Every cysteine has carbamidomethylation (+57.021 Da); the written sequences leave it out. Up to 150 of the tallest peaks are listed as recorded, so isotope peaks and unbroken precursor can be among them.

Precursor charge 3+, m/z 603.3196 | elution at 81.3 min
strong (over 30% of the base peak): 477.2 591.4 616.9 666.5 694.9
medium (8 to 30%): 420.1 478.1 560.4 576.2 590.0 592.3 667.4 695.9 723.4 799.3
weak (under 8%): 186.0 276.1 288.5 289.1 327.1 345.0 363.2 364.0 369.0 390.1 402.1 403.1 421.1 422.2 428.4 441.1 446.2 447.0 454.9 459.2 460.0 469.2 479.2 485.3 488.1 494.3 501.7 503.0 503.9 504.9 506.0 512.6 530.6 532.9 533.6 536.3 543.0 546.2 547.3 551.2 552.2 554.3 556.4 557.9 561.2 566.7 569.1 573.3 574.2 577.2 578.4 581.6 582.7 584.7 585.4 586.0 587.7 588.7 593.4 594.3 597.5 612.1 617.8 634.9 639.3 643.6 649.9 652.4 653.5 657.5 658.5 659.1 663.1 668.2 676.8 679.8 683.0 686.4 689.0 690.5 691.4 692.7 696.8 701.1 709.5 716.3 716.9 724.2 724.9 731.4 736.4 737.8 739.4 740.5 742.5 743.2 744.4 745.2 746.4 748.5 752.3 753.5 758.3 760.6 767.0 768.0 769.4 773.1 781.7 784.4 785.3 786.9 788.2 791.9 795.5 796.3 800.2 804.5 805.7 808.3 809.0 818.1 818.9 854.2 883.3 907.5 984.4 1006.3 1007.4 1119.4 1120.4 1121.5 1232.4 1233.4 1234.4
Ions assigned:
* 363.2 = y3+
* 364.0 = y3+ isotope
* 420.1 = y4+
* 421.1 = y4+ isotope
* 459.2 = y5-H2O+
* 477.2 = y5+
* 478.1 = y5+ isotope
* 560.4 = b10++
* 576.2 = y6+
* 577.2 = y6+ isotope
* 616.9 = b11++
* 666.5 = b12++
* 694.9 = b13++
* 723.4 = b14++
* 804.5 = y15++
* 1006.3 = b9+
* 1119.4 = b10+
* 1120.4 = b10+ isotope
Possible identities:
#1 LSFSDLDEVILVGGSTR (0.50)
#2 LSFSDIDEVILVGGSTR (0.50)
The sequence fits with Ile and with Leu.
Observed mass: 1806.937 Da

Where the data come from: Protein cleavage by trypsin. Tandem mass spectra were obtained by CID. Fragment masses are of low resolution, good to about 0.5 m/z.